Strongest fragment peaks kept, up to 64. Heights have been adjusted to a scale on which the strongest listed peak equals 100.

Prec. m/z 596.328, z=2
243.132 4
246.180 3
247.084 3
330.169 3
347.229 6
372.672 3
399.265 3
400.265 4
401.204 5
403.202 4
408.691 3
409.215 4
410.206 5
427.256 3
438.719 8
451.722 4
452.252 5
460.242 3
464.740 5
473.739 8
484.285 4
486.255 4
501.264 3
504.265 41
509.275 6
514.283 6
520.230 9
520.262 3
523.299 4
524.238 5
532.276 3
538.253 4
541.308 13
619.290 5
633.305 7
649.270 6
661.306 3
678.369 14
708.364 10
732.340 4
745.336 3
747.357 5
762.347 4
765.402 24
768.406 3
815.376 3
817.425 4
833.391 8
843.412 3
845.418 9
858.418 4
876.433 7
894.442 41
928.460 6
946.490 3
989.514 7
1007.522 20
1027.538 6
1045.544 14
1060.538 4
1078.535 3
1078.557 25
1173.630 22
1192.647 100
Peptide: LALESHGHTVK
Assignment confidence: 99%
Other candidates: none
Modified residues: none
Theoretical neutral mass: 1190.6408 Da
Matched intensity: 54%
Bond coverage: 10 of 10
Protein match: Two-component response regulator chvI (chvI, A0A0H3C437)
Measured neutral mass: 1190.641 Da
Residues the ladder does not order: none
Annotation: 243.132 (internal-LE), 246.180 (y2), 347.229 (y3), 401.204 (internal-ALES), 427.256 (b4), 438.719 (y8-H2O(2+)), 464.740 (b9-H2O(2+)), 473.739 (b9(2+)), 484.285 (y4), 504.265 (y9(2+)), 514.283 (b5), 523.299 (y5-H2O), 541.308 (y5), 678.369 (y6), 708.364 (b7), 765.402 (y7), 817.425 (a8), 845.418 (b8), 876.433 (y8-H2O), 894.442 (y8), 928.460 (b9-H2O), 989.514 (y9-H2O), 1007.522 (y9), 1027.538 (b10-H2O), 1045.544 (b10), 1060.538 (y10-H2O), 1078.557 (y10)

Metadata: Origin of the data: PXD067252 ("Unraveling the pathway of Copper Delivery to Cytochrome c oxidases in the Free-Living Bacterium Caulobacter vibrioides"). Sample from Caulobacter vibrioides NA1000. Recorded for this sample: strain: NA1000; material: whole cells. Digestion of the proteins employed trypsin. Acquisition instrument: timsTOF Pro.